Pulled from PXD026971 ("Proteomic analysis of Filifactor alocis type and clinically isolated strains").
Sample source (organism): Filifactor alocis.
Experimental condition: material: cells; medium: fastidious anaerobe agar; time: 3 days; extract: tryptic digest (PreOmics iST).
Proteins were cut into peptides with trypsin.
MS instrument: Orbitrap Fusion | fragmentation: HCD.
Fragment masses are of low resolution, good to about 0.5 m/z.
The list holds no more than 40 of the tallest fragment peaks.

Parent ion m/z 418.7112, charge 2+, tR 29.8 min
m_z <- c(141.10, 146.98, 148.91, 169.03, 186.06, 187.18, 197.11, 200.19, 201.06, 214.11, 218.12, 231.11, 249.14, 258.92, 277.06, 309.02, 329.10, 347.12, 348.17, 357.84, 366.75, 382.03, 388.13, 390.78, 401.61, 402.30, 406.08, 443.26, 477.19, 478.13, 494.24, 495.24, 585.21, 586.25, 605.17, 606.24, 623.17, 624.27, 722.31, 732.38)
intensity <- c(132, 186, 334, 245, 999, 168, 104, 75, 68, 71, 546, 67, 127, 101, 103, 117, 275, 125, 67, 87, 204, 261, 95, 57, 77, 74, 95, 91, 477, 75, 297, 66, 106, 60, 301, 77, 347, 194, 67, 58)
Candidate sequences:
1. NVEFEAK, 99%
Theoretical neutral mass: 835.4076 Da
Error: +0.3 ppm
Explained intensity: 52%
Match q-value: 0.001
Organism: Filifactor alocis
Order not fixed by the main ion series: none
Peak assignments:
y1: 146.98
a2: 186.06
b2-17: 197.11
y2-18: 200.19
b2: 214.11
y2: 218.12
y3-18: 329.10
y3: 347.12
y4-17: 477.19
y4-17 iso1: 478.13
y4: 494.24
y4 iso1: 495.24
y5: 623.17
y6: 722.31